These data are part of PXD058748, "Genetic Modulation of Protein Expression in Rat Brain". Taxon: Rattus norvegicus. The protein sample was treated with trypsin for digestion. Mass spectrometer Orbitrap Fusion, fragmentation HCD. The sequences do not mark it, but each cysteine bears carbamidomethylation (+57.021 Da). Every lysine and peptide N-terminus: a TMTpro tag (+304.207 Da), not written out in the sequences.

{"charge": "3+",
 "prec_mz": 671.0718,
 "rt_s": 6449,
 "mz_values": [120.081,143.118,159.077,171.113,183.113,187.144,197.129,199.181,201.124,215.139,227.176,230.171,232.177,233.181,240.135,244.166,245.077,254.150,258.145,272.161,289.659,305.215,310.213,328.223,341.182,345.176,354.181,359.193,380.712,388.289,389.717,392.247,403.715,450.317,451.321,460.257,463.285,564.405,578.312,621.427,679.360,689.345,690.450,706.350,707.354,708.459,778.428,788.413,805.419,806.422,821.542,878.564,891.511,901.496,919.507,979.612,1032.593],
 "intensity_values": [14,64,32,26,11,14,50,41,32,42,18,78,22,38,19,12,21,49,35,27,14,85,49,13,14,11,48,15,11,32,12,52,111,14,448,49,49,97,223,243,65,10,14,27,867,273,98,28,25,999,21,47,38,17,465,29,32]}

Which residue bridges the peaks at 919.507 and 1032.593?
The residue matching the gap of 113.086 is leucine or isoleucine (L/I), residue mass 113.084.

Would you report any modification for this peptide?
No modification to report.

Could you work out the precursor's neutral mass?
2010.194 Da, the result of (m/z minus 1.00728) times 3.

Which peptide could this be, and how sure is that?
{"SADEVLITGISGLK": 0.99}

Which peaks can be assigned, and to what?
{"451.321": "y(1)", "564.405": "y(2)", "621.427": "y(3)", "708.459": "y(4)", "821.542": "y(5)", "878.564": "y(6)", "979.612": "y(7)", "392.247": "b(1)", "463.285": "b(2)", "578.312": "b(3)", "707.354": "b(4)", "806.422": "b(5)", "919.507": "b(6)", "1032.593": "b(7)", "690.450": "y(4)-H2O", "689.345": "b(4)-H2O", "788.413": "b(5)-H2O", "901.496": "b(6)-H2O", "679.360": "a(4)", "778.428": "a(5)", "891.511": "a(6)", "143.118": "internal-GI-CO", "159.077": "internal-TG", "171.113": "internal-GI", "183.113": "internal-IS-H2O", "187.144": "internal-IT-CO", "197.129": "internal-IT-H2O", "199.181": "internal-LI-CO", "201.124": "internal-IS", "215.139": "internal-IT", "227.176": "internal-LI", "240.135": "internal-GIS-H2O", "245.077": "internal-DE", "254.150": "internal-ITG-H2O", "258.145": "internal-GIS", "272.161": "internal-ITG", "310.213": "internal-LIT-H2O", "328.223": "internal-LIT", "359.193": "internal-TGIS", "305.215": "cleaved tag"}

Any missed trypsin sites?
Zero.